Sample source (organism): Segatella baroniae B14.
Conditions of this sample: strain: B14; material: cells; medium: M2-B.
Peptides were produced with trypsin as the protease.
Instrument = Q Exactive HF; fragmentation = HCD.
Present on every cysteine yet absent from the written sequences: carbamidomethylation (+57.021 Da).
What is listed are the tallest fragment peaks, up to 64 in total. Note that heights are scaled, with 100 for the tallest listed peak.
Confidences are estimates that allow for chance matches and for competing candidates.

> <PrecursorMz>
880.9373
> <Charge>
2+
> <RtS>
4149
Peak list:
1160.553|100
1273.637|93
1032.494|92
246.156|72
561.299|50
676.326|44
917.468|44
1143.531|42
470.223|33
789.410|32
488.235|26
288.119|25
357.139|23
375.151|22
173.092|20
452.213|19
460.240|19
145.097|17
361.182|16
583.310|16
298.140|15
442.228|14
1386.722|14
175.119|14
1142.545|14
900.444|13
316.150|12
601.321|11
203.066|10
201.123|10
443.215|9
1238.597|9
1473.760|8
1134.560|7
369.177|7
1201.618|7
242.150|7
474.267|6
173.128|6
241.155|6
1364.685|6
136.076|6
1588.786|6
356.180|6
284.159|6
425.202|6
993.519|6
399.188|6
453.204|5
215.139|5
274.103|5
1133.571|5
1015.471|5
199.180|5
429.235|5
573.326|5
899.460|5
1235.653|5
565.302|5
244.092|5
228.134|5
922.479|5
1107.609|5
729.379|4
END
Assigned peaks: y1 = 175.119, y2 = 246.156, y3 = 361.182, y4 = 474.267, y5 = 561.299, y6 = 676.326, y7 = 789.410, y8 = 917.468, y9 = 1032.494, y10 = 1160.553, y11 = 1273.637, y12 = 1386.722, y13 = 1473.760, y14 = 1588.786, b2 = 173.092, b3 = 288.119, b4 = 375.151, b5 = 488.235, b6 = 601.321, b7 = 729.379, y8-H2O = 899.460, y8-NH3 = 900.444, y9-NH3 = 1015.471, y10-H2O = 1142.545, y10-NH3 = 1143.531, b4-H2O = 357.139, b5-H2O = 470.223, b6-H2O = 583.310, a2 = 145.097, a5 = 460.240, a6 = 573.326, internal SL-CO = 173.128, internal SL = 201.123, internal DS = 203.066, internal LQ = 242.150, internal QD = 244.092, internal ADS = 274.103, internal DSL-H2O = 298.140, internal DSL = 316.150, internal DSLL = 429.235
Best hit: TADSLLQDQIDSLDAR (prob. 0.99)
Mods: none
Chemical formula: C72H121N21O30
Error: +0.7 ppm
Matched intensity: 85%
Protein match: Putative lipoprotein (PBR_1964, D8DWD4)
Protein positions: 143-158
Order not fixed by the main ion series: T1-A2